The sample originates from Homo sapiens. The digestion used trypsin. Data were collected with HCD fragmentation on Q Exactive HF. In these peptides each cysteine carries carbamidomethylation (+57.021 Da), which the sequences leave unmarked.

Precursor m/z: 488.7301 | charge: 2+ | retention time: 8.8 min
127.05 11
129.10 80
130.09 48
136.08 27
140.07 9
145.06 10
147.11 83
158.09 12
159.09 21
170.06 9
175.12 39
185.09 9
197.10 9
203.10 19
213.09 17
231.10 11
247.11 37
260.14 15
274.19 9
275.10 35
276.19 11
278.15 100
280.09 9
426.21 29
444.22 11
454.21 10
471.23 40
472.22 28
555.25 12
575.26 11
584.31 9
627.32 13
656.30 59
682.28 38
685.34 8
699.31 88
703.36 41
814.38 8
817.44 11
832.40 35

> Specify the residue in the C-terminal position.
Lysine, i.e. K.

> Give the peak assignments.
278.15 [y2] | 699.31 [b6] | 147.11 [y1] | 129.10 [y1-H2O] | 130.09 [y1-NH3] | 703.36 [y6] | 682.28 [b6-NH3] | 832.40 [y7] | 426.21 [int. GRPD] | 472.22 [y4-H2O] | 213.09 [int. PD] | 260.14 [y2-H2O] | 145.06 [b1] | 185.09 [int. PD-CO] | 814.38 [y7-H2O] | 685.34 [y6-H2O]

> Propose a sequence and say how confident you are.
[+43.0058]-TEGRPDMK 0.90

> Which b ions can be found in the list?
b1 and b6.

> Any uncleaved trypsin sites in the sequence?
None.